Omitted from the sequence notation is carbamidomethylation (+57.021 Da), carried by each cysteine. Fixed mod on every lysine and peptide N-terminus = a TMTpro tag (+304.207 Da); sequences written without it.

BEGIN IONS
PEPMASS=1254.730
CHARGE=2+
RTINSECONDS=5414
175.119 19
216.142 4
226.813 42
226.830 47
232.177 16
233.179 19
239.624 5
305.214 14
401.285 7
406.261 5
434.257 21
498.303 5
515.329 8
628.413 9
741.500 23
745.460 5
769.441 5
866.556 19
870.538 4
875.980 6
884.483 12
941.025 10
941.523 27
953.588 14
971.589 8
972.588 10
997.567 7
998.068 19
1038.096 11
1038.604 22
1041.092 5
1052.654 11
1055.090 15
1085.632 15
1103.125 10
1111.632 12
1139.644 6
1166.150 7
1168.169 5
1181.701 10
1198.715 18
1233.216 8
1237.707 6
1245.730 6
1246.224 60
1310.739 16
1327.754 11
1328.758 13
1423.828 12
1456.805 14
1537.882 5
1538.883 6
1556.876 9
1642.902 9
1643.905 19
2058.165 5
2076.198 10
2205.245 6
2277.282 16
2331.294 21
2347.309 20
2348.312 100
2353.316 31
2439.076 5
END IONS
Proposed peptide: EKSVEELNTELLNLLR (99%)
Modifications: only the fixed ones
Elemental formula: C98[13C]14H192N24[15N]4O35
Monoisotopic mass: 2507.4456 Da
Order not fixed by the main ion series: none
Peaks accounted for: y1 at 175.119 | cleaved tag at 305.214 | y3 at 401.285 | a1 at 406.261 | b1 at 434.257 | y4-NH3 at 498.303 | y4 at 515.329 | y5 at 628.413 | y6 at 741.500 | b8++ at 769.441 | b2 at 866.556 | y7 at 870.538 | b10-NH3++ at 875.980 | b10++ at 884.483 | b11++ at 941.025 | b3 at 953.588 | y8 at 971.589 | b12++ at 997.567 | y15++ at 1038.096 | y15++ isotope at 1038.604 | b4 at 1052.654 | y9 at 1085.632 | b5 at 1181.701 | y10 at 1198.715 | precursor-H2O++ at 1245.730 | precursor-NH3++ at 1246.224 | b6 at 1310.739 | y11 at 1327.754 | y11 isotope at 1328.758 | b7 at 1423.828 | y12 at 1456.805 | b8 at 1537.882 | b8 isotope at 1538.883 | y14 at 1642.902 | y15-NH3 at 2058.165

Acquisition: Digestion enzyme: trypsin. The instrument in this experiment was Orbitrap Fusion Lumos.